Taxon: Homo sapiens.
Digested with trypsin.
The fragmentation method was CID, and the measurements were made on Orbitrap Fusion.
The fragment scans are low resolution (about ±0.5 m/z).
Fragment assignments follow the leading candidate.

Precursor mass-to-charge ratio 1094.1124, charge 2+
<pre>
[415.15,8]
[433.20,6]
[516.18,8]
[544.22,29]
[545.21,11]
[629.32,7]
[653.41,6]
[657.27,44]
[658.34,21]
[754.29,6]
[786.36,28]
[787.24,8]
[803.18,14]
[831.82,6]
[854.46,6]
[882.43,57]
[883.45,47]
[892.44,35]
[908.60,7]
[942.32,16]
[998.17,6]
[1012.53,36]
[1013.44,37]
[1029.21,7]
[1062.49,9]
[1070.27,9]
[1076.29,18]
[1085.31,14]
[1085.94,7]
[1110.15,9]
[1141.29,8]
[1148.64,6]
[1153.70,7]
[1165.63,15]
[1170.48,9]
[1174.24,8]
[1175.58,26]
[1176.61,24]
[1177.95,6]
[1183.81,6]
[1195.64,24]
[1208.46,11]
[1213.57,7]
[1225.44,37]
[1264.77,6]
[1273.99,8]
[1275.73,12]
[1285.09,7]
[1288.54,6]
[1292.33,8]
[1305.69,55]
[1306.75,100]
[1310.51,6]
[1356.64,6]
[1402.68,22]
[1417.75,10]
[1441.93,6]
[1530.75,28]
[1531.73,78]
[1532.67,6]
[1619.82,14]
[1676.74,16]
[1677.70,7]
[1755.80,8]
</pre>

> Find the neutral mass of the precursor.
2186.210 Da, obtained as 2 × (m/z − 1.00728).

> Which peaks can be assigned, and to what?
433.20 y2 +GK(+229.16), 786.36 y6, 1012.53 y8 +PE, 1305.69 y11 +PPV, 653.41 y11²⁺, 1530.75 y13 +PQ, 415.15 b2 +(+229.16)-AN, 544.22 b3 +E, 657.27 b4 +L, 754.29 b5 +P, 882.43 b6 +Q, 1175.58 b9 +PPV, 1288.54 y11-NH3, 1755.80 y15-NH3, 516.18 a3, 629.32 a4, 854.46 a6, 1085.31 p-H2O²⁺, 545.21 b3+i, 658.34 b4+i, 787.24 y6+i, 1176.61 b9+i

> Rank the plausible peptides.
(+229.16)-ANELPQPPVPEPANAGK(+229.16) (confident, 99%)

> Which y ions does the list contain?
y2, y6, y8, y11 and y13.